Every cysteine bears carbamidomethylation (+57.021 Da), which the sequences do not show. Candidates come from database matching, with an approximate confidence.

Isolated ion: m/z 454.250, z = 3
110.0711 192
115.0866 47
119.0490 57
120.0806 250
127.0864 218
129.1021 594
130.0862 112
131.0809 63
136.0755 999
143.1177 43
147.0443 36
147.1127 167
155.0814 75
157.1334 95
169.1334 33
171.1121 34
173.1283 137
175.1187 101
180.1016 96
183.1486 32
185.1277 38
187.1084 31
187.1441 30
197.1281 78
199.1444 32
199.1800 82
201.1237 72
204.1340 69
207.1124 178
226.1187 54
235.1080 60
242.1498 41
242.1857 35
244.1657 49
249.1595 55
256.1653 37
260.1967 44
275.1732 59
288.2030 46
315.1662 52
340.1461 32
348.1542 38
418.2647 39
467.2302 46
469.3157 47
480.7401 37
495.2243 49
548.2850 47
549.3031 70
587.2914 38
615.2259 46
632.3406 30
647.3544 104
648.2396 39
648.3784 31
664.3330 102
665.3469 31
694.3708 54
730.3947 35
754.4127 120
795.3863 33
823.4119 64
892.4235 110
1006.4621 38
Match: IIKNPMDMGTIK [0.99]
Monoisotopic mass: 1359.7254 Da; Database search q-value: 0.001; Organism: Mus musculus; Observed mass: 1359.728 Da; Residues the ladder does not order: I1-K3, G9-T10
Ion assignments: 129.1021 (y1-H2O) | 130.0862 (y1-NH3) | 147.1127 (y1) | 169.1334 (b3-H2O 2+) | 199.1800 (a2) | 201.1237 (y4-NH3 2+) | 242.1857 (y2-H2O) | 260.1967 (y2) | 275.1732 (b5-NH3 2+) | 418.2647 (y4) | 469.3157 (b4) | 495.2243 (y9-NH3 2+) | 549.3031 (y5) | 664.3330 (y6) | 795.3863 (y7) | 892.4235 (y8) | 1006.4621 (y9)

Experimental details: Source organism: Mus musculus. The study asks how changes in global protein synthesis rates alter protein degradation and dilution rates in mammalian cells. It combines live-cell imaging and modelling with label-free proteomics of mouse fibroblasts (NIH/3T3) and mouse embryonic stem cells (CGR8) treated with cycloheximide or DMSO vehicle. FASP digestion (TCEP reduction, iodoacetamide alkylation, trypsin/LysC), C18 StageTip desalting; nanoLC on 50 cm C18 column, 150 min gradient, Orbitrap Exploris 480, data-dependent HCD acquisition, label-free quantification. The sample was digested using trypsin. The measurements used Orbitrap Exploris 480 as the mass spectrometer and HCD for fragmentation.